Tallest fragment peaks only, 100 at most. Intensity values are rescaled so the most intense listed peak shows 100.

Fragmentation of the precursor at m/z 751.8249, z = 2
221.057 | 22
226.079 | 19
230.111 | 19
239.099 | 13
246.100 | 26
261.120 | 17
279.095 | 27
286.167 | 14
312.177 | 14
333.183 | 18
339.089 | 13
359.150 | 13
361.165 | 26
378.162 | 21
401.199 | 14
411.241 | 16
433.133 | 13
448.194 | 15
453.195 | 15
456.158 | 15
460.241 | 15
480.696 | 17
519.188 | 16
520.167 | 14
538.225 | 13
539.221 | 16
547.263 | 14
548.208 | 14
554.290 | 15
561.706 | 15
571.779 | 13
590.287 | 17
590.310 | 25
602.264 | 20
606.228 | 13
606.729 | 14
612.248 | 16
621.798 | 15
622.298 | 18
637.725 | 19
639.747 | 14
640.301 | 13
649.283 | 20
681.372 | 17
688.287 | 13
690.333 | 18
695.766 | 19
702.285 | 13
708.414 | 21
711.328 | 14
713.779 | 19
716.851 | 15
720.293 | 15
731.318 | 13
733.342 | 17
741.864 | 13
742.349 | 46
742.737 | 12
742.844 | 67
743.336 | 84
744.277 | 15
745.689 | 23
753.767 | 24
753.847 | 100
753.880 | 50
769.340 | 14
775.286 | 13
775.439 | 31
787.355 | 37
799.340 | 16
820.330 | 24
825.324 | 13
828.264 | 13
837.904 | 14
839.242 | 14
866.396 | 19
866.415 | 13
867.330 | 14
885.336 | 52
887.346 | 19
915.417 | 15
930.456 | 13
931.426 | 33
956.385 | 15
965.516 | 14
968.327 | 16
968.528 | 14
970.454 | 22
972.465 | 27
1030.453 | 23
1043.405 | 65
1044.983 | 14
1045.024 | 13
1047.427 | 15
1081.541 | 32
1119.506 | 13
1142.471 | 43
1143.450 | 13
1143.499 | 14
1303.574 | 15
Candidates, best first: {"SSSVVSAEMSGC[Carbamidomethyl]SSK": 0.90}
Modifications: carbamidomethylation on C12
Calculated monoisotopic mass: 1501.6389 Da
Error: -2.4 ppm
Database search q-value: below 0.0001
Source protein: cGMP-inhibited 3',5'-cyclic phosphodiesterase 3A (PDE3A, Q14432)
Species: Homo sapiens
Residues the ladder does not order: S1-V4, E8-S10, G11-K15
Fragment ions:
- 538.225: y5
- 885.336: y8
- 956.385: y9
- 1043.405: y10
- 1142.471: y11
- 361.165: b4
- 460.241: b5
- 547.263: b6
- 867.330: y8-H2O

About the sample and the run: The sample originates from Homo sapiens. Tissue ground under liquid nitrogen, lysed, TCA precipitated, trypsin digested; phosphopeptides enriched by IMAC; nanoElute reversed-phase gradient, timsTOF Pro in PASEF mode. Conditions of this sample: material: esophagogastric junction tissue. Protein digestion was performed with trypsin.